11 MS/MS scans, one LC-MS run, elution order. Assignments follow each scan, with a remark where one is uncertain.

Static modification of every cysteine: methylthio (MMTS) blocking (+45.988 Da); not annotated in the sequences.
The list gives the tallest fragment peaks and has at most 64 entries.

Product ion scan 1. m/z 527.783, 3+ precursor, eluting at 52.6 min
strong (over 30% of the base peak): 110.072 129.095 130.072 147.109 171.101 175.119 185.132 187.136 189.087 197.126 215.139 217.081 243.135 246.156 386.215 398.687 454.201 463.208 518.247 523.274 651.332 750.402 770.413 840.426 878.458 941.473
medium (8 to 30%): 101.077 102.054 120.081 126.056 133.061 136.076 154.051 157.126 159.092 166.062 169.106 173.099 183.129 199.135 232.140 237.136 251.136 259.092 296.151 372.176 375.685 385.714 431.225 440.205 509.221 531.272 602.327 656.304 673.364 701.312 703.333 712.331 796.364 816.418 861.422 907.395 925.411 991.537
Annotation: none made
Suggested sequence: no confident match

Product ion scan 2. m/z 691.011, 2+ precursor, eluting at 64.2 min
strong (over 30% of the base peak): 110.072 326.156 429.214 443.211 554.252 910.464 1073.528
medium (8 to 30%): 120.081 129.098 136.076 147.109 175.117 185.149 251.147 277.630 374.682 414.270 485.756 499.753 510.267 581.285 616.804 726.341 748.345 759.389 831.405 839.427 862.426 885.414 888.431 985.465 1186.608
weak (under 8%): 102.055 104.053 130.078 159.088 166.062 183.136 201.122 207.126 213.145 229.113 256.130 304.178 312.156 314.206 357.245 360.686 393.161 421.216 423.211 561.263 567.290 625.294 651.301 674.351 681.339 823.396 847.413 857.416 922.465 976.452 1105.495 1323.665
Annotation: none made
Suggested sequence: no confident match
Part of the spectrum fits: RHEMPPHIYAITDTAYR (3+), giving b3 423.211, y4 510.267, b4 554.252, y5 625.294, b5 651.301, y6 726.341, y7 839.427, b7 885.414, y8 910.464, y9 1073.528, y10 1186.608, y11 1323.665

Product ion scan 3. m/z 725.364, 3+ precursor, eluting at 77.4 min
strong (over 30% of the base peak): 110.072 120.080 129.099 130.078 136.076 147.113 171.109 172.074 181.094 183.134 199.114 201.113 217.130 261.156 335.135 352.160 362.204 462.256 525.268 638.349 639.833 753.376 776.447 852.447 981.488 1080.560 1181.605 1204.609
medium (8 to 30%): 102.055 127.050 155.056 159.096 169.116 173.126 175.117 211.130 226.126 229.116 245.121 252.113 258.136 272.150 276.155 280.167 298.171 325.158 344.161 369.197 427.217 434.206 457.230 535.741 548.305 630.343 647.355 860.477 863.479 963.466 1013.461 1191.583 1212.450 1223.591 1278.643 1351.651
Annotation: none made
Suggested sequence: unassigned
Part of the spectrum fits: GNPTVEVDLYTNK (2+), giving y1 147.113, y2 261.156, y3 362.204, y4 525.268, y5 638.349, y6 753.376, y7 852.447, y8 981.488, y9 1080.560, y10 1181.605

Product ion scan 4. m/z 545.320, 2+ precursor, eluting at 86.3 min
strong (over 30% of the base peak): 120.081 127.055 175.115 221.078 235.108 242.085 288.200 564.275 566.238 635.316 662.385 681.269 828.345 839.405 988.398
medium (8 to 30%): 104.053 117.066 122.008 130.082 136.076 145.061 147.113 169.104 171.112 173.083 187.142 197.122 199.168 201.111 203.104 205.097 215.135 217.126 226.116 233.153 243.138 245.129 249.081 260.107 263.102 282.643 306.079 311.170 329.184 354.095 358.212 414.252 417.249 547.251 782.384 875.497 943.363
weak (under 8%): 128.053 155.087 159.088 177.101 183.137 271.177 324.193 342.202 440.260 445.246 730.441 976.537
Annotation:
147.113 y1 +K
662.385 y6
875.497 y8 +NV
976.537 y9 +T
215.135 b2 +LT
329.184 b3 +N
311.170 b3-H2O
187.142 a2
120.081 immonium F
Suggested sequence: LTNVPFISAK - medium

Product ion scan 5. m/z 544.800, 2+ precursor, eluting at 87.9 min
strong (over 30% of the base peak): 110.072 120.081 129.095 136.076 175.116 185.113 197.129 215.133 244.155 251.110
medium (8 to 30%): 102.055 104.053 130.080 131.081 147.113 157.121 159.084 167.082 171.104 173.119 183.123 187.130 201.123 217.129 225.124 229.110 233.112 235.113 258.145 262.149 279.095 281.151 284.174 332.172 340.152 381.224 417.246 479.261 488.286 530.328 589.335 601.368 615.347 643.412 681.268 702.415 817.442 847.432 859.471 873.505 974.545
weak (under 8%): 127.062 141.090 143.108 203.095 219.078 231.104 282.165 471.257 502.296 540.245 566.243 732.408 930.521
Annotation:
175.116 y1 +R
502.296 y4 +DVL
601.368 y5 +V
702.415 y6 +T
817.442 y7 +D
930.521 y8 +L
131.081 a2
Suggested sequence: SALDTVDVLR - fairly high

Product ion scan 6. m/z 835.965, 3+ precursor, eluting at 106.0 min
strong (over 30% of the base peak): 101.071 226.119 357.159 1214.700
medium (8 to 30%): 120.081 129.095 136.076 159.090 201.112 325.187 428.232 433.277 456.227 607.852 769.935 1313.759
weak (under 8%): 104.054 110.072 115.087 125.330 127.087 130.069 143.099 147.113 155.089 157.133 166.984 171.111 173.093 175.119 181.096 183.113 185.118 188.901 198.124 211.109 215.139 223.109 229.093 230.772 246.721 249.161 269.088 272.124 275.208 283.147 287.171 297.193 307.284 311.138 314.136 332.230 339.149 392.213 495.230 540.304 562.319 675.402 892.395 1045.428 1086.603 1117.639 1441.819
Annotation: none made
Suggested sequence: unknown
Part of the spectrum fits: MPQVPTDLLLETGKK (2+), giving y1 147.113, y2 275.208, y3 332.230, b3 357.159, y4 433.277, b4 456.227, y5 562.319, y6 675.402, y10 1117.639, y11 1214.700, y12 1313.759, y13 1441.819

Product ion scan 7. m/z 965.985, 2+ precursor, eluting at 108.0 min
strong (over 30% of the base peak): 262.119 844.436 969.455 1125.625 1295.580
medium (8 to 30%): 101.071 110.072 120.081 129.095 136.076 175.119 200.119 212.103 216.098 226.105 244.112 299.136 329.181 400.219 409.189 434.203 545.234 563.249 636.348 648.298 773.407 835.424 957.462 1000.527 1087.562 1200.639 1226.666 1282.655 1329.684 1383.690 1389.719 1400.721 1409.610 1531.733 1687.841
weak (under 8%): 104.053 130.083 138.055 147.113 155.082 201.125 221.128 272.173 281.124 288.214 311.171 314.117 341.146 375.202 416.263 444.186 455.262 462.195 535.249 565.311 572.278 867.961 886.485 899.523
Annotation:
175.119 y1 +R
416.263 y3 +QL
899.523 y7
1125.625 y9 +PE
1226.666 y10 +T
1389.719 y11 +Y
1687.841 y15
844.436 y15++
341.146 b3 +NEP
835.424 y15-H2O++
216.098 a2
957.462 prec-NH3++
212.103 internal-PGG
299.136 internal-PGGS
462.195 internal-PGGSY
563.249 internal-PGGSYT
101.071 immonium Q
136.076 immonium Y
Suggested sequence: NEPGGSYTPELQELQLR - medium

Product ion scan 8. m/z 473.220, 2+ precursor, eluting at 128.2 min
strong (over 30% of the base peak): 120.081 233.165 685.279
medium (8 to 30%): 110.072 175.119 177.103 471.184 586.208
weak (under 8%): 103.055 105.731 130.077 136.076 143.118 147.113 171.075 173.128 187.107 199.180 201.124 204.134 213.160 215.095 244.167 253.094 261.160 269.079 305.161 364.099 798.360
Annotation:
175.119 y1 +R
471.184 y3 +CF
586.208 y4 +D
685.279 y5 +V
798.360 y6 +L
261.160 b2 +FL
305.161 y2-NH3
233.165 a2
213.160 internal-LV
364.099 internal-VDC
120.081 immonium F
Suggested sequence: FLVDCFR - fairly high

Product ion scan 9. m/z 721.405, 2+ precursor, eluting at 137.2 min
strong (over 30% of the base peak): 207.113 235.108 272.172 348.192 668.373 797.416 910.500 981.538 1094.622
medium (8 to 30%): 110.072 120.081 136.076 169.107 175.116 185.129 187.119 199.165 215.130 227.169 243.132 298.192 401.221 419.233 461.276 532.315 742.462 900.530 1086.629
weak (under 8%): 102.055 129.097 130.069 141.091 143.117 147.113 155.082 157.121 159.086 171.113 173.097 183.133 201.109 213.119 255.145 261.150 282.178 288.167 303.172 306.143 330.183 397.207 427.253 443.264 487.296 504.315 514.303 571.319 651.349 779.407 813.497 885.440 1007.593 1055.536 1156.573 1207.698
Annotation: none made
Suggested sequence: unidentified

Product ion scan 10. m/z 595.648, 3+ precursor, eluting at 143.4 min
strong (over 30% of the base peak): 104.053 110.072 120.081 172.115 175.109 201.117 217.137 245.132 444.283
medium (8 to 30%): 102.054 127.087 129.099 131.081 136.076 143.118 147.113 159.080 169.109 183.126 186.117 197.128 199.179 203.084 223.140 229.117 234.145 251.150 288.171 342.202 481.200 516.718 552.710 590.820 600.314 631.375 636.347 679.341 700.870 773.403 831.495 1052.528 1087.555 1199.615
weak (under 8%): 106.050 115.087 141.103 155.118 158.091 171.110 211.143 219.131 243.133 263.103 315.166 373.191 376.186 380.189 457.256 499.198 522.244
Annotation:
147.113 y1 +K
234.145 y2 +S
444.283 y4 +PL
1052.528 y9
1199.615 y10 +F
600.314 y10++
245.132 b2 +ML
217.137 a2
211.143 internal-PL
229.117 internal-LD
251.150 internal-LH
263.103 internal-FD
342.202 internal-LLD
376.186 internal-DIF
102.054 immonium E
104.053 immonium M
110.072 immonium H
120.081 immonium F
Suggested sequence: MLLDIFDENLHPLSK - low

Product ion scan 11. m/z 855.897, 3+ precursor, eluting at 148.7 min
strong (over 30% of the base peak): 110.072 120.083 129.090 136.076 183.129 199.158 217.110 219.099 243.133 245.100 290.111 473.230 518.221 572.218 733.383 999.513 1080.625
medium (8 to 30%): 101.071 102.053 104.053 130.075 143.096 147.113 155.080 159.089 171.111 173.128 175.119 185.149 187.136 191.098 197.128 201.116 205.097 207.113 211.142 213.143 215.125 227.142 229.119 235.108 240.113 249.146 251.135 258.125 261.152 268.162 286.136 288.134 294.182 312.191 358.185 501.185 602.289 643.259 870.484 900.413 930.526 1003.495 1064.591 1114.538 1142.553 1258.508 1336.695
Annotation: none made
Suggested sequence: no peptide assigned

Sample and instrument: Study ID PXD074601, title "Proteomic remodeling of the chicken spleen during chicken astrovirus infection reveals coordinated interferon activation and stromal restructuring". The specimen is from Gallus gallus. Recorded for this sample: strain: specific-pathogen-free White Leghorn; material: spleen; time: 4 days post-infection. Digestion of the proteins employed trypsin. Mass spectrometer used: Q Exactive.